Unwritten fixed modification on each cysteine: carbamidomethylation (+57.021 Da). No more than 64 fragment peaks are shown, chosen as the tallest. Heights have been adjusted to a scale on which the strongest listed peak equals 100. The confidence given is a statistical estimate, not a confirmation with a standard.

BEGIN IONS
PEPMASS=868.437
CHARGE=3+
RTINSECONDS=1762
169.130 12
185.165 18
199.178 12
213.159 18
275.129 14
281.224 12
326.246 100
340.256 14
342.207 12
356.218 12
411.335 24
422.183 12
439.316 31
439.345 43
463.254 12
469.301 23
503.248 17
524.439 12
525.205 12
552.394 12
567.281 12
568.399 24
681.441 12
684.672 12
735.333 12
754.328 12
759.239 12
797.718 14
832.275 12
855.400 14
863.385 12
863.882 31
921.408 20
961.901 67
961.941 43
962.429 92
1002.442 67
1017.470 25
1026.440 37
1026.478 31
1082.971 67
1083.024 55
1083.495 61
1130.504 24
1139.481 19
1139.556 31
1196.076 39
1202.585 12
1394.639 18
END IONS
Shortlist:
* LVLILEPVGCDYTKPNSNSPACR (0.90)
Modified residues: only the fixed ones; Share of listed intensity explained: 59%; Bonds covered: 10 of 22; Observed mass: 2602.289 Da; Residues whose order the peaks leave open: L1-V2, P7-V8, G9-D11, Y12-T13, P15-S19, P20-R23
Annotated peaks: y(4) at 503.248; y(9) at 1002.442; y(10) at 1130.504; y(12) at 1394.639; y(15)++ at 863.882; y(17)++ at 961.941; y(18)++ at 1026.440; y(19)++ at 1082.971; y(20)++ at 1139.556; y(21)++ at 1196.076; y(21)+++ at 797.718; b(2) at 213.159; b(3) at 326.246; b(4) at 439.316; b(5) at 552.394; b(6) at 681.441; y(18)-H2O++ at 1017.470; a(2) at 185.165; a(4) at 411.335; internal-LIL at 340.256; internal-ILE at 356.218; internal-LILE at 469.301; y(17)++ isotope at 962.429

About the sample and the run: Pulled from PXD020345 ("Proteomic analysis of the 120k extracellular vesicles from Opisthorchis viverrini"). Sample organism: Opisthorchis viverrini. Conditions of this sample: material: 120k extracellular vesicles from adult worm excretory/secretory products; medium: RPMI 1640 with 1% glucose; extract: intravesicular cargo proteins (sonication release); fraction: gel slice 4. Proteolysis: trypsin. The data come from TripleTOF 6600.